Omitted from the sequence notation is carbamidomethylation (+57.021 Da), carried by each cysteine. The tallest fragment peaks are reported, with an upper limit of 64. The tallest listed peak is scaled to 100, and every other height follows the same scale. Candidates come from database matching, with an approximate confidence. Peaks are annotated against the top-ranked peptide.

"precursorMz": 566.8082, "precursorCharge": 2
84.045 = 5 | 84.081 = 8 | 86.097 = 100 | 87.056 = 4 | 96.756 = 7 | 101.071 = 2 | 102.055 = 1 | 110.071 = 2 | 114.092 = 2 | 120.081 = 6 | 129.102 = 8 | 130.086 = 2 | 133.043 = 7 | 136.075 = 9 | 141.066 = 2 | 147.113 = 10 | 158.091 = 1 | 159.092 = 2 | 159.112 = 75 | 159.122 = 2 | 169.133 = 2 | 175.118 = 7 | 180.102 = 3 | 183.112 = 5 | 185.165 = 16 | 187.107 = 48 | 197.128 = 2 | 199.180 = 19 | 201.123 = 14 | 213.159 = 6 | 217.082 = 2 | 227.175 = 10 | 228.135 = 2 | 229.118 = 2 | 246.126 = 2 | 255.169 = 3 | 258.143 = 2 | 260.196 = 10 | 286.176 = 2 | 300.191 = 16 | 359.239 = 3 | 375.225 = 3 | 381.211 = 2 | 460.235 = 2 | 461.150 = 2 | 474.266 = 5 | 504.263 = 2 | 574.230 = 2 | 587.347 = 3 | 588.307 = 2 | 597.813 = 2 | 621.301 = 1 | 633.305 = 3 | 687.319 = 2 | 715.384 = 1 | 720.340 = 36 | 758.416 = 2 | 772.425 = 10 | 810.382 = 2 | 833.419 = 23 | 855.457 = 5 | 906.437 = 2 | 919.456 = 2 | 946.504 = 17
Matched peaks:
m/z 84.045: E-18 immonium
m/z 84.081: K-17 immonium
m/z 86.097: L/I immonium
m/z 102.055: E immonium
m/z 129.102: y(1)-18
m/z 130.086: y(1)-17
m/z 147.113: y(1)
m/z 159.112: a(2)
m/z 183.112: LS-18 internal
m/z 187.107: b(2)
m/z 199.180: IL-28 internal
m/z 201.123: LS internal
m/z 217.082: SE internal
m/z 227.175: IL internal
m/z 229.118: DL internal
m/z 260.196: y(2)
m/z 300.191: b(3)
m/z 375.225: y(3)
m/z 461.150: SEED internal
m/z 504.263: y(4)
m/z 633.305: y(5)
m/z 720.340: y(6)
m/z 833.419: y(7)
m/z 946.504: y(8)
Interpretation: SVILSEEDLK [very high, 99%]
Modified residues: none; Formula: C49H85N11O19; Monoisotopic mass: 1131.6023 Da; Error: -0.4 ppm; Bonds covered: 8 of 9; From protein: AB hydrolase-1 domain-containing protein (TRIADDRAFT_64238, B3S705); Neutral mass: 1131.602 Da; Order not shown by the fragments: S1-V2
Looks chimeric with: VLM(+15.99)GQIDLAR [z=2] - y(1) 175.118, b(2) 213.159, y(3) 359.239, y(4) 474.266, y(5) 587.347, y(7) 772.425

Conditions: This sample is of Trichoplax sp. H2 origin. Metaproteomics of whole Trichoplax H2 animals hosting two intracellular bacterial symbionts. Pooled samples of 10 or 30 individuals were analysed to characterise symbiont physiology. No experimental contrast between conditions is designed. Sample details: material: whole animals. Cleavage enzyme: trypsin. The peptide ions were fragmented by HCD; the mass spectrometer was Q Exactive.